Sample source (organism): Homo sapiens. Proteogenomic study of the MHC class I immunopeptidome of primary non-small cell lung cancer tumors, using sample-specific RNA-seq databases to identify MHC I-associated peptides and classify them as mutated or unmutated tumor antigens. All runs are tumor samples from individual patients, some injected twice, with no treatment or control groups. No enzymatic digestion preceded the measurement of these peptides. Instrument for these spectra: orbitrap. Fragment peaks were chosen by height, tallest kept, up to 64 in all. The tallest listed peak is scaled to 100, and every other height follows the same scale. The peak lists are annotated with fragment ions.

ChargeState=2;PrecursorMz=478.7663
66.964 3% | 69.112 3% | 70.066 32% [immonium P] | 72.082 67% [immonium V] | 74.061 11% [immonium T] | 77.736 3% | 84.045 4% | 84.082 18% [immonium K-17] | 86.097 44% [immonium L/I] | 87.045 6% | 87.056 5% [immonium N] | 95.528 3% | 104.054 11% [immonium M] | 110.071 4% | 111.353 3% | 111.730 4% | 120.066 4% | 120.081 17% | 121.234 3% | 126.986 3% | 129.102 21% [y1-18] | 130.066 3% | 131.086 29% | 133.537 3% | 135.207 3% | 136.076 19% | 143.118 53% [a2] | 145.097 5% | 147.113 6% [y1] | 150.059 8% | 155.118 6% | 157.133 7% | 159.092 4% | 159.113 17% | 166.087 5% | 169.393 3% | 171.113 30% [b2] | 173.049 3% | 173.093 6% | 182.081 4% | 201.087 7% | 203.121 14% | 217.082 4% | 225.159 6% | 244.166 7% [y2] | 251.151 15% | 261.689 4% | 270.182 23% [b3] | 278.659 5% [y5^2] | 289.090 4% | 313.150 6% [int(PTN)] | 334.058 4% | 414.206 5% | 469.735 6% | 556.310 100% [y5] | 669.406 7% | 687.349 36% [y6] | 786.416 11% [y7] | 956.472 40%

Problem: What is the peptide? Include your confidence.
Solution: GIVMPTNPK
Probability: 99%
Alternative assignments: none in contention

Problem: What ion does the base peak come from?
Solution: You are looking at y5 at m/z 556.310, which corresponds to the last 5 residues (PTNPK), charge 1+.

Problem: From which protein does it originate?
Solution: Junctional adhesion molecule A (F11R, Q9Y624), residues 170 to 178.